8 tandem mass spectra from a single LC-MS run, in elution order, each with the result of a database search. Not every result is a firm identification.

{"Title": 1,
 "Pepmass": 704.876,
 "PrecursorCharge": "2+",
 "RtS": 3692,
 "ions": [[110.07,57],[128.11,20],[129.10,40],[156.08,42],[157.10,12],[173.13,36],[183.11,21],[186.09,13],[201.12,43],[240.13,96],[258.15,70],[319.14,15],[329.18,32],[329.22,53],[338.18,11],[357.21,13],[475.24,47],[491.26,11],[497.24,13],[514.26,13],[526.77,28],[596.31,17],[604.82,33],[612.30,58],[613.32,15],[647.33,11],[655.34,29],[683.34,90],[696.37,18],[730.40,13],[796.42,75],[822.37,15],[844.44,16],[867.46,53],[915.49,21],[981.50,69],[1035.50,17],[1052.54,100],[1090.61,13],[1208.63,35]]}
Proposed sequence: VTGVANALAHRYH
Match probability: 0.99
Monoisotopic mass: 1407.7371 Da; Protein: Hemoglobin fetal subunit beta (P02081); Protein positions: 133-145; Stretches of unproven order: none
Annotated peaks:
Imm-H	110.07
internal GV-CO	129.10
y1	156.08
internal GV	157.10
a2	173.13
b2-H2O	183.11
internal AN	186.09
b2	201.12
b3-H2O	240.13
b3	258.15
y2	319.14
internal TGVA	329.18
a4	329.22
b4	357.21
y3	475.24
y8^2	491.26
y9^2	526.77
b7-NH3	596.31
y11^2	604.82
y4	612.30
y12^2	655.34
y5	683.34
parent-NH3^2	696.37
y6	796.42
y7	867.46
y8	981.50
y9-NH3	1035.50
y9	1052.54
b11	1090.61
y11	1208.63

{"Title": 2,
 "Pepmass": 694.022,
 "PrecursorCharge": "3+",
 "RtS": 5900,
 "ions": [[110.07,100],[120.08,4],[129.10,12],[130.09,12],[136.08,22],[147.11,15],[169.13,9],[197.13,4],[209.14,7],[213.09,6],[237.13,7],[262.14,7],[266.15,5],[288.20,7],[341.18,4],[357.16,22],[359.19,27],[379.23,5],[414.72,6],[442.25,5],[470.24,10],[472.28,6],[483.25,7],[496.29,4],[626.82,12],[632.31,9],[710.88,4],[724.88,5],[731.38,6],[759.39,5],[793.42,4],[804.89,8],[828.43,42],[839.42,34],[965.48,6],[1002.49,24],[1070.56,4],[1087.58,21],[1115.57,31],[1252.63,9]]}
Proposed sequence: RPIELS[+27.9949]DYIHPVC[+57.0215]LPDK
Match probability: 0.85
Monoisotopic mass: 2079.0459 Da; Protein: Prothrombin (F2, P00735); Protein positions: 473-489; Stretches of unproven order: R1-E4, L5-D7
Annotated peaks:
Imm-H	110.07
y1-H2O	129.10
y1-NH3	130.09
Imm-Y	136.08
y1	147.11
internal PV-CO	169.13
internal PV	197.13
internal PD	213.09
b2-NH3	237.13
y2	262.14
y3-H2O	341.18
internal PVC[+57.0215]	357.16
y3	359.19
y7^2	414.72
internal PVC[+57.0215]L	470.24
y4	472.28
y8^2	483.25
b4	496.29
b10^2	626.82
y5	632.31
b12^2	724.88
y6	731.38
b13^2	804.89
y7	828.43
b7	839.42
y8	965.48
b8	1002.49
a9	1087.58
b9	1115.57
b10	1252.63

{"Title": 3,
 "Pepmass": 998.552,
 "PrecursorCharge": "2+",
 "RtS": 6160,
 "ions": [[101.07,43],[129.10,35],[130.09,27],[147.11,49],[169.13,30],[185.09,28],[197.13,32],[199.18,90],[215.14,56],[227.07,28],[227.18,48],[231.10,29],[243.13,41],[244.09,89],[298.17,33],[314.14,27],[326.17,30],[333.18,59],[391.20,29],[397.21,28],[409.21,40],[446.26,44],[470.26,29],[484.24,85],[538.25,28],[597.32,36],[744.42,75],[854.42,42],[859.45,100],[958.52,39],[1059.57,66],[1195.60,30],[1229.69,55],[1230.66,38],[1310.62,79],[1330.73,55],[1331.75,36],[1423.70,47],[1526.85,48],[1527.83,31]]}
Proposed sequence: LIQDPVTGITVT[+27.9949]GQIIGDK
Match probability: 0.35
Annotated peaks:
Imm-Q	101.07
y1-H2O	129.10
y1-NH3	130.09
y1	147.11
a2	199.18
b2	227.18
b4	470.26
y8	859.45
y9	958.52
y10	1059.57
y12	1229.69
y13	1330.73
y15	1526.85

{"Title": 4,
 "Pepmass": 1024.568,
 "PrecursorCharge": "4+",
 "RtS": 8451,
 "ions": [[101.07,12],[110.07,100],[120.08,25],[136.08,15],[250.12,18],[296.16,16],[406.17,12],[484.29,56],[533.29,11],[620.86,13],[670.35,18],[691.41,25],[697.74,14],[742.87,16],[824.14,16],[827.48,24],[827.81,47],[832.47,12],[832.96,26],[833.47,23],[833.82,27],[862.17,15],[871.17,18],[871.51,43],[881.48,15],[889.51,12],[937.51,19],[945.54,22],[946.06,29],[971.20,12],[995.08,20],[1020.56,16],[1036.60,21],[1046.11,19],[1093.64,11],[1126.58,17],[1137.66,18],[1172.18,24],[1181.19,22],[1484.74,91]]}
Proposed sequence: LRVDPVNFKLLSH[+57.0215]SLLVTLASHLPSDFTPAVHASLDK
Match probability: 0.25
Close rivals: LRVDPVNFK[+57.0215]LLSHSLLVTLASHLPSDFTPAVHASLDK (confidence 0.15)
Positional isomers that this scan does not fully resolve.
Annotated peaks, taking the likeliest candidate:
Imm-H	110.07
Imm-F	120.08
b4	484.29
y5	533.29
y6	670.35
y14^2	742.87
b14^2	832.47
b22^3	833.47
b23^3	871.17
b23^3+i	871.51
y9	937.51
b16^2	945.54
b17^2	995.08
y10-H2O	1020.56
b18-H2O^2	1036.60
b19-NH3^2	1093.64
b20^2	1137.66
b21-H2O^2	1172.18
b21^2	1181.19
y14	1484.74

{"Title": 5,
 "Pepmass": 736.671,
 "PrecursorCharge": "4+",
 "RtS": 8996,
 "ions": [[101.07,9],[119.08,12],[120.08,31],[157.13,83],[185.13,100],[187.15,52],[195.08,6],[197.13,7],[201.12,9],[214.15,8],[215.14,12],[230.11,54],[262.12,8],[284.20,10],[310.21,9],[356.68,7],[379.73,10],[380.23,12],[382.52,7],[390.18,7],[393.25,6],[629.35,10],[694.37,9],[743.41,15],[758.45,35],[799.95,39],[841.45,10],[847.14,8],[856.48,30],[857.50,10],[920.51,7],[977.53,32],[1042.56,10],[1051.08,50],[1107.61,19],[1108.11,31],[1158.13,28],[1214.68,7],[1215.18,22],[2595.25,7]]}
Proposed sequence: ALVTQLTLFNQILVELRDDIRDQVK with an M+3 precursor
Match probability: 0.98
Monoisotopic mass: 2939.6444 Da; Stretches of unproven order: A1-L2, T4-Q5, V14-E15, L16-D19, I20-K25
Annotated peaks:
Imm-Q	101.07
Imm-F	120.08
a2	157.13
b2	185.13
internal LT-CO	187.15
internal LT-H2O	197.13
internal VT	201.12
internal LT	215.14
internal TQ	230.11
internal FN	262.12
b3	284.20
y6^2	379.73
y6^2+i	380.23
internal FNQ	390.18
y10^2	629.35
y12^2	743.41
y6	758.45
y13^2	799.95
y14^2	856.48
y15^2	920.51
y16^2	977.53
y17-NH3^2	1042.56
y17^2	1051.08
y18^2	1107.61
y18^2+i	1108.11
y19^2	1158.13
y20^2	1214.68
y20^2+i	1215.18

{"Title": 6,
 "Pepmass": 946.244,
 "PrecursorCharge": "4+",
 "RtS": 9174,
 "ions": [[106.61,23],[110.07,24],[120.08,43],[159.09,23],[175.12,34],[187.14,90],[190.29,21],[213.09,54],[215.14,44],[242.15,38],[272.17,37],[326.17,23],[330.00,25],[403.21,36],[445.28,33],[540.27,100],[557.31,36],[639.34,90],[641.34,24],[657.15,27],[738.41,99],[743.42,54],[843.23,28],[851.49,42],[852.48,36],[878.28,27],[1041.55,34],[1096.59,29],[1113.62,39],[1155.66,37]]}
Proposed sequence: SLAKVEQELTPELLQEWLDELSETM[+15.9949]LVVHMPR with an M+2 precursor
Match probability: 0.45
Close rivals: SLAKVEQELTPELLQEW[+15.9949]LDELSETMLVVHMPR with an M+2 precursor (confidence 0.10)
Positional isomers that this scan does not fully resolve.
Annotated peaks, taking the likeliest candidate:
Imm-H	110.07
Imm-W	159.09
y1	175.12
y2	272.17
y3	403.21
y4	540.27
y5	639.34
y6	738.41
y7	851.49

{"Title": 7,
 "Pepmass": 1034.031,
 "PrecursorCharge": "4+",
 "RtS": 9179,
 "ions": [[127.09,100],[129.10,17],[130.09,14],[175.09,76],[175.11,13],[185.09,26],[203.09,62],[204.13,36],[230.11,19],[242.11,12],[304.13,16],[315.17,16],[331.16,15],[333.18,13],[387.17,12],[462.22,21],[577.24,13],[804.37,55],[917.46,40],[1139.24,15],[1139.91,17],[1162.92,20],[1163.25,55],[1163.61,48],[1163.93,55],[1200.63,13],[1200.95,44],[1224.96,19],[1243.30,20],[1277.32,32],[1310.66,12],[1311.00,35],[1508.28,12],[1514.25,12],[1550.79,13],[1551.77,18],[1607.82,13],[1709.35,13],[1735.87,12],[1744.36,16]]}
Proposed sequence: AMTTGAIAAMLSTILYSRRFFPYYVYNIIGGLDEEGK with an M+1 precursor
Match probability: 0.90
Monoisotopic mass: 4131.0849 Da; Stretches of unproven order: A1-M2, G5-I7, A9-L11, S12-P22, Y23-N27, G30-L32, G36-K37
Annotated peaks:
y1-H2O	129.10
y1-NH3	130.09
a2	175.09
b2	203.09
y2	204.13
internal TGA	230.11
b3	304.13
y3-H2O	315.17
internal TTGA	331.16
y3	333.18
b4-H2O	387.17
y4	462.22
y5	577.24
y8	804.37
y9	917.46
y29^3	1139.24
y30^3	1162.92
y30^3+i	1163.25
b22^2	1200.63
y33^3	1243.30
y35^3	1310.66
y35^3+i	1311.00
y26^2	1550.79
b27^2	1551.77

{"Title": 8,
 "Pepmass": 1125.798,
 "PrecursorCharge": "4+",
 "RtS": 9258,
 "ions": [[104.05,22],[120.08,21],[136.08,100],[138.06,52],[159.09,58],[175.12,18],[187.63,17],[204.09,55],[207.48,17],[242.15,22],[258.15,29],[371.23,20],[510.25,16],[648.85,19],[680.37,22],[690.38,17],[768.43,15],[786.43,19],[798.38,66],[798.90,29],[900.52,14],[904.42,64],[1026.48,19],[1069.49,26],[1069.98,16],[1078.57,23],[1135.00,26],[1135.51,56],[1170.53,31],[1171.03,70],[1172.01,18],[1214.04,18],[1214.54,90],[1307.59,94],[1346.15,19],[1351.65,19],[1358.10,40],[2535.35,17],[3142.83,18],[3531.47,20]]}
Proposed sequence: SGLLQSSLITLYTMYLTWSAMSN[+0.9840]EPDRSC[+57.0215]NPNLMSFITR with an M+1 precursor
Match probability: 0.90
Monoisotopic mass: 4498.1317 Da; Protein: Serine incorporator 3 (SERINC3, Q13530); Protein positions: 267-305; Stretches of unproven order: S1-L3, Q5-L8, I9-L16, N23-E24, P25-D26, R27-N30, P31-T38
Annotated peaks:
Imm-M	104.05
Imm-F	120.08
Imm-Y	136.08
Imm-W	159.09
y1	175.12
internal LQ	242.15
b3	258.15
b4	371.23
b8-H2O	768.43
b8	786.43
y13^2	798.38
y15^2	904.42
y17^2	1026.48
y18^2	1069.98
y9	1078.57
y19^2	1135.51
y20^2	1171.03
y21^2	1214.54
y22^2	1307.59
y23^2	1358.10

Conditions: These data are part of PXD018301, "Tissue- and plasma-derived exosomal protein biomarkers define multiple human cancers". Species listed for the study: Homo sapiens and Mus musculus. Experimental condition: material: exosomes from cell culture supernatant; extract: sequential ultracentrifugation, tryptic digest. Enzyme: trypsin. Fragmented using HCD.